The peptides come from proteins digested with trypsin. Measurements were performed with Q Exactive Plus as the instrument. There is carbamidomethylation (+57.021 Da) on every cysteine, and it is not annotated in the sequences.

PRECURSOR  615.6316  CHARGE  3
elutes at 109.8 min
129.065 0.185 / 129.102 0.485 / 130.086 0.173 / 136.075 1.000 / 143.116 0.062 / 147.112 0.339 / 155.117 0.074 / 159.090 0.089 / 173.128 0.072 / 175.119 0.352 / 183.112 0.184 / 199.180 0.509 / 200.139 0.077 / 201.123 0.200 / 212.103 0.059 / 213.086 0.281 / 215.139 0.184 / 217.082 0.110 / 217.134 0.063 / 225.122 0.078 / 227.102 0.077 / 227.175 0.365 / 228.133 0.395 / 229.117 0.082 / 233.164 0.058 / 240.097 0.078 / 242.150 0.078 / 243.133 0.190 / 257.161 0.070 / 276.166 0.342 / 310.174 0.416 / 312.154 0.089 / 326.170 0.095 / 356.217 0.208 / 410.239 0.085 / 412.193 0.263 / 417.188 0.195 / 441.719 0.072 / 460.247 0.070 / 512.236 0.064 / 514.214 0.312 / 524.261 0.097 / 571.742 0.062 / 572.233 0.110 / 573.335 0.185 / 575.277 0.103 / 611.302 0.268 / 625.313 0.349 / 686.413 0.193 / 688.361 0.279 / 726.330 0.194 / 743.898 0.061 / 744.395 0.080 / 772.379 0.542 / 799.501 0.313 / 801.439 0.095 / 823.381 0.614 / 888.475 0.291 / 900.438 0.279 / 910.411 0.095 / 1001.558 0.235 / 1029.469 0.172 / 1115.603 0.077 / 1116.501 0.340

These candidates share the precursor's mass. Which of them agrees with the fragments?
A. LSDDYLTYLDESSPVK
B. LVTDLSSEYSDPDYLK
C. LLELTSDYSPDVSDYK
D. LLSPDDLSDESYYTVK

Best fit: C

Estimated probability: 99%
Interpreted peaks: y1-H2O at 129.102, y1-NH3 at 130.086, immonium Y at 136.075, y1 at 147.112, a2 at 199.180, b2 at 227.175, y2 at 310.174, internal PDV at 312.154, b3 at 356.217, y7++ at 412.193, y4 at 512.236, internal PDVSD at 514.214, y5 at 611.302, y6 at 726.330, y7 at 823.381, y8 at 910.411